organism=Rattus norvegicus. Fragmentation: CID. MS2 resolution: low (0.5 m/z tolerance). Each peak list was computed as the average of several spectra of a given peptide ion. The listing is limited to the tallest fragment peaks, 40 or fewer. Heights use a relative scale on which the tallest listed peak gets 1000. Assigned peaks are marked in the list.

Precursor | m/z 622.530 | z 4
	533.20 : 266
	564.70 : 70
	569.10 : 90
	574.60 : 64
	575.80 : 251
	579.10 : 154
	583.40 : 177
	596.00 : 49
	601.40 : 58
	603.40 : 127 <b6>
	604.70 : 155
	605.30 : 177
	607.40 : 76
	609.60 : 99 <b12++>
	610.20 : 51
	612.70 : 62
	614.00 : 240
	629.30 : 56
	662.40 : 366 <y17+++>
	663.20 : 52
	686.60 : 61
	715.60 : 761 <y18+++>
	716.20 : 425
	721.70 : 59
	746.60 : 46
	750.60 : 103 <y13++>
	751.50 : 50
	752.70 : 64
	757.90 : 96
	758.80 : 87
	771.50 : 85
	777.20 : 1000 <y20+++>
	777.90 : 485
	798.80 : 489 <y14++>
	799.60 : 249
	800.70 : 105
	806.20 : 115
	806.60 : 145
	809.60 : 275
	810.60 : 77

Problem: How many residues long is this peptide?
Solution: Number of residues: 22.

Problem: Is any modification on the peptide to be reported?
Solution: Yes. The peptide carries the following: carbamidomethylation on C5, carbamidomethylation on C7, carbamidomethylation on C16 and carbamidomethylation on C19.

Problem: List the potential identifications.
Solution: {"ASGQC[Carbamidomethyl]VC[Carbamidomethyl]KPGATGLHC[Carbamidomethyl]EEC[Carbamidomethyl]LPR": "99%"}

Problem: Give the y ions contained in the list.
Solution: y13, y14, y17, y18 and y20.